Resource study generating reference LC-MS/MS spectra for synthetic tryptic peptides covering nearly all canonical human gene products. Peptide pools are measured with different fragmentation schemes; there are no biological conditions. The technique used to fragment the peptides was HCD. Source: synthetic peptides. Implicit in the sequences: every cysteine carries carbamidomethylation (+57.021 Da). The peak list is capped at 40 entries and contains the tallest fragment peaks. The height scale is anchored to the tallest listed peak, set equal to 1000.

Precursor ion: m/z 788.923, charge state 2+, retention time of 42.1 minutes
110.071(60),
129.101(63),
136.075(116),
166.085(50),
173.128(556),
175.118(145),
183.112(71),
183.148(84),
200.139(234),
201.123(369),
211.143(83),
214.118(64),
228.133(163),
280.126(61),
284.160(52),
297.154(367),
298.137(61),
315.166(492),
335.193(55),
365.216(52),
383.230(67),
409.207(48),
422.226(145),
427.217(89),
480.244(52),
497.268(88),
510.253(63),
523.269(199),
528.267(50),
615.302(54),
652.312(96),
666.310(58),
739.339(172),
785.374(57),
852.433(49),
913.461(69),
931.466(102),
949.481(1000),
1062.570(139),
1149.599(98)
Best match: TVNLSIPLSETSSTK (0.99)
Modifications: none | Intensity explained: 83% | Residues whose order the peaks leave open: T1-V2, S13-K15
Fragment annotation:
110.071(60) <?>,
129.101(63) <y(1)-H2O>,
136.075(116) <?>,
166.085(50) <?>,
173.128(556) <a(2)>,
175.118(145) <?>,
183.112(71) <b(2)-H2O>,
183.148(84) <int IP-CO>,
200.139(234) <int NL-CO>,
201.123(369) <b(2)>,
211.143(83) <int IP>,
214.118(64) <int VN>,
228.133(163) <int NL>,
280.126(61) <?>,
284.160(52) <?>,
297.154(367) <b(3)-H2O>,
298.137(61) <b(3)-NH3>,
315.166(492) <b(3)>,
335.193(55) <y(3)>,
365.216(52) <?>,
383.230(67) <?>,
409.207(48) <?>,
422.226(145) <y(4)>,
427.217(89) <int PLSE>,
480.244(52) <?>,
497.268(88) <b(5)-H2O>,
510.253(63) <?>,
523.269(199) <y(5)>,
528.267(50) <int PLSET>,
615.302(54) <?>,
652.312(96) <y(6)>,
666.310(58) <?>,
739.339(172) <y(7)>,
785.374(57) <?>,
852.433(49) <y(8)>,
913.461(69) <?>,
931.466(102) <y(9)-H2O>,
949.481(1000) <y(9)>,
1062.570(139) <y(10)>,
1149.599(98) <y(11)>